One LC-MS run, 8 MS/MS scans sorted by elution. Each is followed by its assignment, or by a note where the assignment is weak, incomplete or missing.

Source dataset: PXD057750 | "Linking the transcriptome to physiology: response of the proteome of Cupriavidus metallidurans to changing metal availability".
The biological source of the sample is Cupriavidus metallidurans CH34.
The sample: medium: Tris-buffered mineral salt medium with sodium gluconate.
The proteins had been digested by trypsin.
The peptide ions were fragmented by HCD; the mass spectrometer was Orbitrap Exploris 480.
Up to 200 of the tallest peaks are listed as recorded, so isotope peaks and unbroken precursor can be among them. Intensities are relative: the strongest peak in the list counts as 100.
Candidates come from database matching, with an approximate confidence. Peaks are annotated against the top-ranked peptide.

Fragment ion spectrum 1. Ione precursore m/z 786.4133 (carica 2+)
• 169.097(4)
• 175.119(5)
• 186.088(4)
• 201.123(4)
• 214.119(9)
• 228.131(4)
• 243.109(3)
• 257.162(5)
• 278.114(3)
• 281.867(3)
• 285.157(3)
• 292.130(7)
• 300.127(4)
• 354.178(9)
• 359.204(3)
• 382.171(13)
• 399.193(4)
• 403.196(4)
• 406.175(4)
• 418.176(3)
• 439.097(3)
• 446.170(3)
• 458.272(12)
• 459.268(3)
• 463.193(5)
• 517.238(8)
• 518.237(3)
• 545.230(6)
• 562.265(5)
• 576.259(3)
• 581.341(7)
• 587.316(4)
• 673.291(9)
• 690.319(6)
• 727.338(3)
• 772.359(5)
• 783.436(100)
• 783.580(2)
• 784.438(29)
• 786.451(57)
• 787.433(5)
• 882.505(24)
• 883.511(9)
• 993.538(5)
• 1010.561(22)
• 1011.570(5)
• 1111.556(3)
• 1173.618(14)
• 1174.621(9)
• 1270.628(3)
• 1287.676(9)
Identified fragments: 359.20: y3 +RPS | 458.27: y4 +V | 587.32: y5 +E | 783.44: y7 +PV | 882.51: y8 +V | 1010.56: y9 +Q | 1173.62: y10 +Y | 1287.68: y11 +N | 214.12: b3 +VGG | 285.16: b4 +A | 399.19: b5 +N | 562.27: b6 +Y | 690.32: b7 +Q | 993.54: y9-NH3 | 1270.63: y11-NH3 | 382.17: b5-NH3 | 545.23: b6-NH3 | 673.29: b7-NH3 | 772.36: b8-NH3 | 257.16: a4 | 186.09: internal-AN | 243.11: internal-GAN | 278.11: internal-NY | 292.13: internal-YQ | 406.18: internal-NYQ | 581.34: internal-PVEVR | 784.44: y7 iso1 | 883.51: y8 iso1 | 1011.57: y9 iso1 | 1174.62: y10 iso1
Best match: VGGANYQVPVEVRPS
Confidence in the match: very strong

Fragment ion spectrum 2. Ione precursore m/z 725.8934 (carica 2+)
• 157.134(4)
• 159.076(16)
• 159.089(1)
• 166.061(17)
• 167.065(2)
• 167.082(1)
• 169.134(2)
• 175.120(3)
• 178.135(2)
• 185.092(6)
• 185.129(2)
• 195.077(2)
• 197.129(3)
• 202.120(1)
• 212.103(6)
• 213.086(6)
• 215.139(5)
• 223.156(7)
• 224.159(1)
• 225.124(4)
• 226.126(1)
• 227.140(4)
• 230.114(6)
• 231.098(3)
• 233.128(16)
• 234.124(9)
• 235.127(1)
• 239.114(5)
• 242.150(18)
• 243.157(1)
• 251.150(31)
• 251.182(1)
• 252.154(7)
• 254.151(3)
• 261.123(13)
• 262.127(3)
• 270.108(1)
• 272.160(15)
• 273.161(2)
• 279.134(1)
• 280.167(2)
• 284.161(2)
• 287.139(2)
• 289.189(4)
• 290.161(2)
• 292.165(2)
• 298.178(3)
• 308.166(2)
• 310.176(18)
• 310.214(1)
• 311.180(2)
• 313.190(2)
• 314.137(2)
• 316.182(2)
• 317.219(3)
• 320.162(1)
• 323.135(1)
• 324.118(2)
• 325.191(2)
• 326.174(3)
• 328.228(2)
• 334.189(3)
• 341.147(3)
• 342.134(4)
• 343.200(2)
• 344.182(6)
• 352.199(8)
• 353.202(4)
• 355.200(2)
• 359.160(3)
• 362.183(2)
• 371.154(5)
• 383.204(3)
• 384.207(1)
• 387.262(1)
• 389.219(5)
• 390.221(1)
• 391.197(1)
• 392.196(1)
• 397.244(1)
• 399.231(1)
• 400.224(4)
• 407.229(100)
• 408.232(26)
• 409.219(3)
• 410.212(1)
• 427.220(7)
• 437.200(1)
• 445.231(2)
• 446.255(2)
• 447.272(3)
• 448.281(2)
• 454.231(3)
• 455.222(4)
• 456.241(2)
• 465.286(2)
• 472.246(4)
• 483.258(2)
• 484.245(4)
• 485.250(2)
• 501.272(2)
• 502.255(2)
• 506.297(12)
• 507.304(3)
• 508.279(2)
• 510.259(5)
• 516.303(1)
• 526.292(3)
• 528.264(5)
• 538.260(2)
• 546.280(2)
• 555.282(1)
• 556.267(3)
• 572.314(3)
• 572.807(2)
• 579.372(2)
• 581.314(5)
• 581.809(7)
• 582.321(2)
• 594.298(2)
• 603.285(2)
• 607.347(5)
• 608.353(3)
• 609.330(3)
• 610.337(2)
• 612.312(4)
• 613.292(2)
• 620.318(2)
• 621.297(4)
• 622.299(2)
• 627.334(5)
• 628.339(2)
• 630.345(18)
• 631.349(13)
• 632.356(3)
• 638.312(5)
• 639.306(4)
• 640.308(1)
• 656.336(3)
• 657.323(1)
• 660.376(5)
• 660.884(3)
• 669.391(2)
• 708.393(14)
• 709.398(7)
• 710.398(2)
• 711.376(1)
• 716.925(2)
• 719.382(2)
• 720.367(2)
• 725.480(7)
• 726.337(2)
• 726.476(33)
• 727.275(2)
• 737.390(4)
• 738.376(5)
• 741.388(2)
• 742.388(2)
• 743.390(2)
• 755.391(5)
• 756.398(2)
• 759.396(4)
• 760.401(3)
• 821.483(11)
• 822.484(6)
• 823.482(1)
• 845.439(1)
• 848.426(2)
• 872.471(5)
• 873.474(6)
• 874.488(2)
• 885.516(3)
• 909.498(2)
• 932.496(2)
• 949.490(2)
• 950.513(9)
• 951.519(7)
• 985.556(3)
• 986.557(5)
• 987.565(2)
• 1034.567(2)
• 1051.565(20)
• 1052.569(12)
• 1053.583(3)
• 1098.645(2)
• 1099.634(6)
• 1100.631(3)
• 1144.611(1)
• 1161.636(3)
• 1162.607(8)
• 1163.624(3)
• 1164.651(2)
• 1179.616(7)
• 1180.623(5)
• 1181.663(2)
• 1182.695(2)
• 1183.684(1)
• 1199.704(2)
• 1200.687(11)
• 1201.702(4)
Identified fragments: 310.18: y2 +YK | 407.23: y3 +P | 506.30: y4 +V | 607.35: y5 +T | 708.39: y6 +T | 821.48: y7 +L | 950.51: y8 +E | 1051.57: y9 +T | 526.29: y9 2+ | 1179.62: y10 +Q | 159.08: b2 +SA | 272.16: b3 +I | 400.22: b4 +Q | 501.27: b5 +T | 743.39: b7 +EL | 292.17: y2-H2O | 389.22: y3-H2O | 932.50: y8-H2O | 1161.64: y10-H2O | 1162.61: y10-NH3 | 581.31: y10-H2O 2+ | 581.81: y10-NH3 2+ | 254.15: b3-H2O | 483.26: b5-H2O | 484.25: b5-NH3 | 613.29: b6-NH3 | 280.17: internal-TVP-H2O | 298.18: internal-TVP | 326.17: internal-TEL-H2O | 343.20: internal-IQT | 344.18: internal-TEL | 445.23: internal-TELT | 273.16: b3 iso1 | 311.18: y2 iso1 | 390.22: y3-H2O iso1 | 408.23: y3 iso1 | 485.25: b5-NH3 iso1 | 507.30: y4 iso1 | 608.35: y5 iso1 | 709.40: y6 iso1 | 710.40: y6 iso2 | 822.48: y7 iso1 | 823.48: y7 iso2 | 951.52: y8 iso1 | 1052.57: y9 iso1 | 1180.62: y10 iso1
Best match: SAIQTELTTVPYK
Confidence in the match: very strong

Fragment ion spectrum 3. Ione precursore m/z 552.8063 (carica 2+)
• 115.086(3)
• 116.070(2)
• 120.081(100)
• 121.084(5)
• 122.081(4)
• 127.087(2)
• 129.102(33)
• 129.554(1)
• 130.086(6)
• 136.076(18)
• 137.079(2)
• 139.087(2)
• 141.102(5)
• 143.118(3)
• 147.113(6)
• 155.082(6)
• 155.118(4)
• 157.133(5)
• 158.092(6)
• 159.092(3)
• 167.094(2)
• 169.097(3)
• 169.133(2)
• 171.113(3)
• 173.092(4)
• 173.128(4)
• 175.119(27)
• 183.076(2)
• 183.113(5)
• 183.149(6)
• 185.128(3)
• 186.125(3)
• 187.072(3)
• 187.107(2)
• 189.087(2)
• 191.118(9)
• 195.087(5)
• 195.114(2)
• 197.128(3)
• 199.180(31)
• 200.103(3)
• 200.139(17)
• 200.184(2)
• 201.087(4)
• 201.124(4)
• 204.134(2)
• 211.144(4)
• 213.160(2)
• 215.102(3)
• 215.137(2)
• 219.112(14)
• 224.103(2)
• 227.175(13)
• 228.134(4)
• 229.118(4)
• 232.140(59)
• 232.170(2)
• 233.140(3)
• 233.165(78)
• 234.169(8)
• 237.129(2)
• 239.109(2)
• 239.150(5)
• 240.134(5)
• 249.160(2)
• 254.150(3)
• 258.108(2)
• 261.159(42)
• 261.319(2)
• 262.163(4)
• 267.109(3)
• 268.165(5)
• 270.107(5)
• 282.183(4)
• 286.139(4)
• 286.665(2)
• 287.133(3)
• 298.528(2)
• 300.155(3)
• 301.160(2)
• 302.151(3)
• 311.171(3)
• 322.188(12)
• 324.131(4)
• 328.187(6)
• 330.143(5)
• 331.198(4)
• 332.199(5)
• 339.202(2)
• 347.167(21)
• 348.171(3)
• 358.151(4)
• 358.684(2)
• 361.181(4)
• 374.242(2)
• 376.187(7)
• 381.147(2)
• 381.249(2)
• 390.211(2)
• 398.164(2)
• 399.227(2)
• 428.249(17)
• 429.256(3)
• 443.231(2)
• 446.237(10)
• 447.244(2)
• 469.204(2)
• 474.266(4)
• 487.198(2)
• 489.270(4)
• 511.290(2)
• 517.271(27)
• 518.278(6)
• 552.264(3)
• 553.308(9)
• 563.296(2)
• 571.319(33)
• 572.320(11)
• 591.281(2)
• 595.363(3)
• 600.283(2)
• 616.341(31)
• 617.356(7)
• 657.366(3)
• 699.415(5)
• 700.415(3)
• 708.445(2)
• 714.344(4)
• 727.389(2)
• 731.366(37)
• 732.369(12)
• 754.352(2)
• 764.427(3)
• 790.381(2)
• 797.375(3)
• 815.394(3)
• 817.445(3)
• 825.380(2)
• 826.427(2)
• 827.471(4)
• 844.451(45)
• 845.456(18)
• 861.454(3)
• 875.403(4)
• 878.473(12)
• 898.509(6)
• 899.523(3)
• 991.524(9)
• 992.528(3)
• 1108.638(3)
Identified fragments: 175.12: y1 +R | 232.14: y2 +G | 347.17: y3 +N[+0.9840] | 446.24: y4 +V | 517.27: y5 +A | 616.34: y6 +V | 731.37: y7 +D | 844.45: y8 +L | 991.52: y9 +F | 261.16: b2 +LF | 374.24: b3 +L | 489.27: b4 +D | 158.09: y1-NH3 | 330.14: y3-NH3 | 714.34: y7-NH3 | 233.17: a2 | 143.12: internal-VA-CO | 171.11: internal-VA | 187.11: internal-DV-CO | 201.12: internal-LD-CO | 215.10: internal-DV | 229.12: internal-LD | 286.14: internal-DVA | 328.19: internal-LDV | 376.19: internal-FLD | 120.08: imm F | 121.08: imm F iso1 | 234.17: a2 iso1 | 262.16: b2 iso1 | 348.17: y3 iso1 | 447.24: y4 iso1 | 518.28: y5 iso1 | 732.37: y7 iso1 | 845.46: y8 iso1 | 992.53: y9 iso1
Best match: LFLDVAVN[+0.9840]GR
Confidence in the match: very strong

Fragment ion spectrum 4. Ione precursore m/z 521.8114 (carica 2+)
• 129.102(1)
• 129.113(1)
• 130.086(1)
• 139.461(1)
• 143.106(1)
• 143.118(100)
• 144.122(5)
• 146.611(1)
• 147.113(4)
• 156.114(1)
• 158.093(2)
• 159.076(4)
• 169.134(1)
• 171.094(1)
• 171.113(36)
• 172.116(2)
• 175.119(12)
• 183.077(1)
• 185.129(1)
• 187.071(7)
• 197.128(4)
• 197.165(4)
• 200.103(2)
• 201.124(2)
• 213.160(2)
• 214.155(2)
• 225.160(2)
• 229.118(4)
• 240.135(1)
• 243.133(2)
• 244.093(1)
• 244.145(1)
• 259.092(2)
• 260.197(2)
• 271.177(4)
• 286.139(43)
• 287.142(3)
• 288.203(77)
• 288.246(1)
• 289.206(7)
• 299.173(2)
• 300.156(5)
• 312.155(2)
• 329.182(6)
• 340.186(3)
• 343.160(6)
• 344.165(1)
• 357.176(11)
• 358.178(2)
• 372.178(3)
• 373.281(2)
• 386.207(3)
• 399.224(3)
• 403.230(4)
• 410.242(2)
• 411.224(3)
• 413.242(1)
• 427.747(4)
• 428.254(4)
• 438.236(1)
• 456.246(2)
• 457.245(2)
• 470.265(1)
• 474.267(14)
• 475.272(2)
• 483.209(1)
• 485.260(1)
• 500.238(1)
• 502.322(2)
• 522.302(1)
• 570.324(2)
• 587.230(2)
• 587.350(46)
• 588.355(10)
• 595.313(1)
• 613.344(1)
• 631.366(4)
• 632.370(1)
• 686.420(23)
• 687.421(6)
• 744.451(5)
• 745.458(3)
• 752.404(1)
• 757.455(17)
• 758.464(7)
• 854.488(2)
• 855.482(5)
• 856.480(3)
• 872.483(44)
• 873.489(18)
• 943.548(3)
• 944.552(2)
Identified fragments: 147.11: y1 +K | 260.20: y2 +L | 373.28: y3 +L | 502.32: y4 +E | 631.37: y5 +E | 744.45: y6 +I | 943.55: y8 +AQ | 171.11: b2 +VA | 299.17: b3 +Q | 129.10: y1-H2O | 130.09: y1-NH3 | 855.48: y7-NH3 | 143.12: a2 | 271.18: a3 | 372.18: internal-IEE | 485.26: internal-IEEL | 500.24: internal-QIEE | 144.12: a2 iso1 | 172.12: b2 iso1 | 632.37: y5 iso1 | 745.46: y6 iso1 | 856.48: y7-NH3 iso1 | 944.55: y8 iso1
Best match: VAQIEELLK
Confidence in the match: very strong

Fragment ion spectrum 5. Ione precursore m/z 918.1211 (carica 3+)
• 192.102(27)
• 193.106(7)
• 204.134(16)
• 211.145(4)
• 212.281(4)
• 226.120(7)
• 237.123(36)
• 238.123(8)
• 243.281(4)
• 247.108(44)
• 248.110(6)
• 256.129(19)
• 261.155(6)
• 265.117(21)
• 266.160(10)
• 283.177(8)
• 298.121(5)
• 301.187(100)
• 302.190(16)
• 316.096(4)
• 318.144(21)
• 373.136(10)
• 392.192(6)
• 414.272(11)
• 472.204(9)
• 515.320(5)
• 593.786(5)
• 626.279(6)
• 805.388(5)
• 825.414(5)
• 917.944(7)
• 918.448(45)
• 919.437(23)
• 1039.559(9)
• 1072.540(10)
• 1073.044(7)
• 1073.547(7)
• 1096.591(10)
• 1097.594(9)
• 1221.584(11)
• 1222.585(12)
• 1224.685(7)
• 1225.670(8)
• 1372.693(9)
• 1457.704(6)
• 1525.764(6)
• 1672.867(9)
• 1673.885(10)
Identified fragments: 204.13: y2 +GK | 301.19: y3 +P | 414.27: y4 +L | 515.32: y5 +T | 1039.56: y10 | 1096.59: y11 +G | 1224.69: y12 +K | 1672.87: y15 +FWD | 1072.54: y20 2+ | 265.12: b2 +YT | 283.18: y3-H2O | 247.11: b2-H2O | 318.14: b3-H2O | 237.12: a2 | 211.15: internal-LP | 373.14: internal-AN[+0.9840]GE | 248.11: b2-H2O iso1 | 302.19: y3 iso1 | 1073.04: y20 2+ iso1 | 1073.55: y20 2+ iso2 | 1097.59: y11 iso1
Best match: YTATTAN[+0.9840]GEAVFWDKGPDAQLTLPGK
Confidence in the match: strong

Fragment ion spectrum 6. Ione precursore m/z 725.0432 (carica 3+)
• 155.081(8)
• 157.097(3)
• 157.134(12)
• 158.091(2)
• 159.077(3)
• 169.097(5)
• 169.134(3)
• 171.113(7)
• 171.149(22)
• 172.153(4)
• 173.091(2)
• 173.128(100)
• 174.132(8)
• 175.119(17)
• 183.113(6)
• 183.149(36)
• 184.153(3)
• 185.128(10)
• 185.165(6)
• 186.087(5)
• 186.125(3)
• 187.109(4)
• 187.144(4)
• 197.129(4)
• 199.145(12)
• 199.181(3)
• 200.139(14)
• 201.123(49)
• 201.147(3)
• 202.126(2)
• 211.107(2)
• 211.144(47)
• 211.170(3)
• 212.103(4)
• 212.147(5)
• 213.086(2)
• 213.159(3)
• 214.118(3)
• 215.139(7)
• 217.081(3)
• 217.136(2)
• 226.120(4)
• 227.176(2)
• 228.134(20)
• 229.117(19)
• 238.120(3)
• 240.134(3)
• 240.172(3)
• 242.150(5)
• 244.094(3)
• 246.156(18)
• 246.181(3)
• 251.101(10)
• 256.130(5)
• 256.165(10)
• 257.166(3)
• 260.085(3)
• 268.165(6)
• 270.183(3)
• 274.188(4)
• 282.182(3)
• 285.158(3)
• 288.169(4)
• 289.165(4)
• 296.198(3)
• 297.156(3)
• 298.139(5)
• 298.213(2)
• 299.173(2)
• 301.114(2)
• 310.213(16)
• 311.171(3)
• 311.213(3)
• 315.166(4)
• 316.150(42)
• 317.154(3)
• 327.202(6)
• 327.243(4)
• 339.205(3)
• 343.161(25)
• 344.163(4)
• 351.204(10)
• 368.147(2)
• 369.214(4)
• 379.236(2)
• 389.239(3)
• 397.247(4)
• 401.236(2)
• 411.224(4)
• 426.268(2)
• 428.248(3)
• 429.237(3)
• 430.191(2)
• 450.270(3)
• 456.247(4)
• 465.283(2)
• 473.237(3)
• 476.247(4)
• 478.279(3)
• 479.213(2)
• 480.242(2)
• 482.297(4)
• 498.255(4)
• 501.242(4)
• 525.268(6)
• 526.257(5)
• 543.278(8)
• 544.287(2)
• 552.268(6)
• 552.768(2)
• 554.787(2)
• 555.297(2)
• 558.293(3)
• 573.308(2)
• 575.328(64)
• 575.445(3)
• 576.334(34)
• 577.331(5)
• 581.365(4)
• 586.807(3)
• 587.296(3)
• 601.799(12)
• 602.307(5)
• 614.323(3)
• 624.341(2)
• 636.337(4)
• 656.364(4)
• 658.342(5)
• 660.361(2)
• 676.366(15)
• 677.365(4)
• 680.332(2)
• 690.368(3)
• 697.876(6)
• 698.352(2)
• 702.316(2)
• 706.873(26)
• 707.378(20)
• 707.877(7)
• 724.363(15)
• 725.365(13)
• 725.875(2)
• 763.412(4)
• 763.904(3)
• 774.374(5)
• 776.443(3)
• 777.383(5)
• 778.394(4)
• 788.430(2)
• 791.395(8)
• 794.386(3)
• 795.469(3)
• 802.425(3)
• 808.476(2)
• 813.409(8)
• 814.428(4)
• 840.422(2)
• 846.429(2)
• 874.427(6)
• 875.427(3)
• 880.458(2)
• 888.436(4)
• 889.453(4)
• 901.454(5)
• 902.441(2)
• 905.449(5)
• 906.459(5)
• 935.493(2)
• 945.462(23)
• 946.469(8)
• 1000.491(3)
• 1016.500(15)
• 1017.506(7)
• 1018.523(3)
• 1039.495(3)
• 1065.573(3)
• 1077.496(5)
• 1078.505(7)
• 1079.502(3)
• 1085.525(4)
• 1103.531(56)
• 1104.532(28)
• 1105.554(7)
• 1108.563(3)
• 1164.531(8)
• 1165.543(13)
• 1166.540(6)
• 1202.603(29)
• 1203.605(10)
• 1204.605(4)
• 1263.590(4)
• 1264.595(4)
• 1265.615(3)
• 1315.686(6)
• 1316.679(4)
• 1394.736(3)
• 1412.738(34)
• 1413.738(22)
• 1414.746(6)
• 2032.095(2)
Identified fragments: 175.12: y1 +R | 945.46: y8 | 473.24: y8 2+ | 1016.50: y9 +A | 601.80: y10 2+ +W | 214.12: b3 +AAA | 327.20: b4 +L | 158.09: y1-NH3 | 186.13: a3 | 946.47: y8 iso1 | 1017.51: y9 iso1
Best match: AAALRTETRWAPTETDVQR isolated at M+1
Confidence in the match: weak

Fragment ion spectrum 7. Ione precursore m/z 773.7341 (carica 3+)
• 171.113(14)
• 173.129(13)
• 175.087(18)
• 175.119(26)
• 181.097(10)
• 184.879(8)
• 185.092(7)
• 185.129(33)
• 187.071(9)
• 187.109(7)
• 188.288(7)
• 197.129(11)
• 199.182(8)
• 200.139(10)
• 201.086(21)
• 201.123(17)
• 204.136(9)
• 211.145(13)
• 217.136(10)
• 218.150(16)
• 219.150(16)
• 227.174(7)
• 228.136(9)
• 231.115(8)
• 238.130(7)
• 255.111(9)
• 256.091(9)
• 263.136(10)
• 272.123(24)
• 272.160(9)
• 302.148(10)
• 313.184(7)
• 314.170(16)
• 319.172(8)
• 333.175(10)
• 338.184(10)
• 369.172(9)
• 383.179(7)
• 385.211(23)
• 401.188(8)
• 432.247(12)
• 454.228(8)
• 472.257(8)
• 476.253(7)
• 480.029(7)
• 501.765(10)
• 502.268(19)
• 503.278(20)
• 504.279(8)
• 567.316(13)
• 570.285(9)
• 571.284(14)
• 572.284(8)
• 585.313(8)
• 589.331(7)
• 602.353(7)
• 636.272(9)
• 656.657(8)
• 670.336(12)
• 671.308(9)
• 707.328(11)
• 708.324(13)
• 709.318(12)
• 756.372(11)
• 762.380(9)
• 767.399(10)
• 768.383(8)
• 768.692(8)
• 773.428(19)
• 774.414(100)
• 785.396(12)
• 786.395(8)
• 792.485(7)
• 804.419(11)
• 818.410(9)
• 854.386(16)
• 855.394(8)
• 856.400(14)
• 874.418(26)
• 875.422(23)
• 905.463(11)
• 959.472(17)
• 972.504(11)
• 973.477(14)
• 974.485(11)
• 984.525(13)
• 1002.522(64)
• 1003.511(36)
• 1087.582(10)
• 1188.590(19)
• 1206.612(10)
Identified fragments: 218.15: y2 +AK | 333.18: y3 +D | 432.25: y4 +V | 503.28: y5 +A | 602.35: y6 +V | 804.42: y7 +W[+15.9949] | 905.46: y8 +T | 1002.52: y9 +P | 501.77: y9 2+ | 1206.61: y11 +GF | 1003.51: y19 2+ | 185.13: b2 +IA | 314.17: b3 +E | 385.21: b4 +A | 585.31: b6 +LS | 200.14: y2-H2O | 201.12: y2-NH3 | 984.53: y9-H2O | 1188.59: y11-H2O | 959.47: y18-NH3 2+ | 567.32: b6-H2O | 272.12: internal-AEA | 272.16: internal-ALS | 302.15: internal-GFP | 472.26: internal-W[+15.9949]VAV | 571.28: internal-PTW[+15.9949]VA | 504.28: y5 iso1 | 572.28: internal-PTW[+15.9949]VA iso1
Best match: IAEALSLAEQSGFPTW[+15.9949]VAVDAK
Confidence in the match: strong

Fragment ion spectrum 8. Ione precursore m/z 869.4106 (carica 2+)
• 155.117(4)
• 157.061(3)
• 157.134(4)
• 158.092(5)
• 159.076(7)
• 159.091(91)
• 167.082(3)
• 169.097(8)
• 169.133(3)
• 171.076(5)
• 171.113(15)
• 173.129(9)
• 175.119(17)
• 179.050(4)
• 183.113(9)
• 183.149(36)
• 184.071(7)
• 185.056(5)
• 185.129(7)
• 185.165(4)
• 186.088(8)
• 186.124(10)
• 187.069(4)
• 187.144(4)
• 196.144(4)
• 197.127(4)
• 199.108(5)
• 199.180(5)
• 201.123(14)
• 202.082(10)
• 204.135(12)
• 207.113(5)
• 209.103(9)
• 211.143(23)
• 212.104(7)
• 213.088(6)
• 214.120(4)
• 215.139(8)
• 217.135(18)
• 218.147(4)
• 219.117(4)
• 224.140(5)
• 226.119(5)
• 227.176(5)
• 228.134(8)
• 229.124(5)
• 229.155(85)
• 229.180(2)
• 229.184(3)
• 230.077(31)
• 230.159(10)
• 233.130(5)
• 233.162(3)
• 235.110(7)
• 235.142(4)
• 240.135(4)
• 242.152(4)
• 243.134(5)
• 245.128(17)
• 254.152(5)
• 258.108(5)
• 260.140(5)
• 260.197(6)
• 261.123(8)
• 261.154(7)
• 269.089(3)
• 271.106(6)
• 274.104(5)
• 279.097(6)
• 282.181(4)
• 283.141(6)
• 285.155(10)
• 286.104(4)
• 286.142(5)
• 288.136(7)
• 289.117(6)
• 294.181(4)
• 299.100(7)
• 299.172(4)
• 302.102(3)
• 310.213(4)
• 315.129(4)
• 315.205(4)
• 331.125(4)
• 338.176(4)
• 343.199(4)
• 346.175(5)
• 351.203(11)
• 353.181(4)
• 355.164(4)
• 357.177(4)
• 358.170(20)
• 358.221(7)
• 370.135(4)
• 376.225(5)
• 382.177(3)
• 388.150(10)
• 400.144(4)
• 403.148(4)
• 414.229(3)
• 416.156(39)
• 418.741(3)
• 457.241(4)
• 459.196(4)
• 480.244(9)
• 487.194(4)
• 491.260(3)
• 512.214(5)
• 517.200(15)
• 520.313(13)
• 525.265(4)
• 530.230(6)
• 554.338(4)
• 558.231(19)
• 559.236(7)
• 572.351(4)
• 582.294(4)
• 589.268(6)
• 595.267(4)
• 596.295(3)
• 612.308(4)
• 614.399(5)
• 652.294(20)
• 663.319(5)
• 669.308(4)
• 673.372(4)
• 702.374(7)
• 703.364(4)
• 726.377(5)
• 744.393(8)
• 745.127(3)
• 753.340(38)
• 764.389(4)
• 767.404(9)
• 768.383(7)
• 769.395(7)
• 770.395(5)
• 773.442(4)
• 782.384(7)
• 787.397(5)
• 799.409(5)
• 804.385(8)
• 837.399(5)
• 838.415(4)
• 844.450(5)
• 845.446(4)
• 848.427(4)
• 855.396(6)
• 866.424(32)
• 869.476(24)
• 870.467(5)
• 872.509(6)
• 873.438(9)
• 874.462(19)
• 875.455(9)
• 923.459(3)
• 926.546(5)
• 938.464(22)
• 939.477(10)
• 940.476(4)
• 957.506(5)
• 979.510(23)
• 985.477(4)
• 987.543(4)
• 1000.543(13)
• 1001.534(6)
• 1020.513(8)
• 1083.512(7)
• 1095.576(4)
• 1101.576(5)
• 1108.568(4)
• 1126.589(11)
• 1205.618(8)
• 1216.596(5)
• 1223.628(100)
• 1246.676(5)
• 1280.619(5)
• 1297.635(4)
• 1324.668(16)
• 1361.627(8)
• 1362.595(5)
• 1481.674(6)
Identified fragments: 229.16: y2 +PL | 376.23: y3 +F | 235.11: b2 +FS | 487.19: b4 +DH | 558.23: b5 +A | 855.40: b8 +PLS | 1083.51: b10 +ID | 211.14: y2-H2O | 837.40: b8-H2O | 207.11: a2 | 459.20: a4 | 559.24: b5 iso1
Best match: FSDHAPLSIDYDFPL isolated at M+1
Confidence in the match: moderate